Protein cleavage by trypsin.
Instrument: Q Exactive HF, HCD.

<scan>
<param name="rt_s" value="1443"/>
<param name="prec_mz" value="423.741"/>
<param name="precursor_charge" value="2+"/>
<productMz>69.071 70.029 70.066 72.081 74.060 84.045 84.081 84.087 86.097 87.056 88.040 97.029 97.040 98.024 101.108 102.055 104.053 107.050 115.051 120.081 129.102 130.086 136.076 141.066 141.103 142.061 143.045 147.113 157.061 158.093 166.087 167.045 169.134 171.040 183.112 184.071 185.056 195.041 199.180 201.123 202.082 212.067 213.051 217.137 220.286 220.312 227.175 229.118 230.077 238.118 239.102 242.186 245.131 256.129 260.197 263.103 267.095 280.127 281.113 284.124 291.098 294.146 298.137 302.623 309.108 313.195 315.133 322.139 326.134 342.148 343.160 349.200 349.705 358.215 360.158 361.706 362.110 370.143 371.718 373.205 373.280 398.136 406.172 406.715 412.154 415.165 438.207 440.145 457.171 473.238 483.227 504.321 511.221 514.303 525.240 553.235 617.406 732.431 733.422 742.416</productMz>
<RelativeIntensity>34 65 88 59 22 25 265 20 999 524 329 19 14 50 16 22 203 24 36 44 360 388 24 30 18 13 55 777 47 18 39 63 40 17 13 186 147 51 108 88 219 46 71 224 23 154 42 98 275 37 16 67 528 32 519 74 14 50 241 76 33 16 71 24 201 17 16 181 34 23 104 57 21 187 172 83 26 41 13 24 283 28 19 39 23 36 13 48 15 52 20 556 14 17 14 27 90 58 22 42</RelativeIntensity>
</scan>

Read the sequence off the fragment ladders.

The precursor at m/z 423.741 with charge 2+ has a neutral mass of 845.467 Da.

y ladder as read from the C-terminus, with water plus a proton (19.018) as the base:
y1 147.113: +128.095 = K
y2 260.197: +113.084 = L/I
y3 373.280: +113.083 = L/I
y4 504.321: +131.041 = M
y5 617.406: +113.085 = L/I
y6 732.431: +115.025 = D
The whole peptide (MH+) lies 114.04 above the last y ion, matching N

Reading the b ions from the N-terminus, with a proton (1.007) as the start:
b2 230.077: +229.070 = a gap that may be D + N (this step gives no order)
b3 343.160: +113.083 = L/I

The peptide in the match is NDIMLIK, at 845.468 Da by calculation. The mass differences alone cannot distinguish L from I.

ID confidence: 99%
Assignments:
  84.081 imm K-NH3
  86.097 imm L/I
  87.056 a(1)
  88.040 imm D
  101.108 imm K
  104.053 imm M
  129.102 y(1)-H2O
  130.086 y(1)-NH3
  147.113 y(1)
  199.180 internal LI-CO
  201.123 internal DI-CO
  202.082 a(2)
  212.067 b(2)-H2O
  213.051 b(2)-NH3
  217.137 internal IM-CO
  227.175 internal LI
  229.118 internal DI
  230.077 b(2)
  242.186 y(2)-H2O
  245.131 internal IM
  260.197 y(2)
  326.134 b(3)-NH3
  343.160 b(3)
  358.215 internal IML
  360.158 internal DIM
  373.280 y(3)
  457.171 b(4)-NH3
  504.321 y(4)
  617.406 y(5)
  732.431 y(6)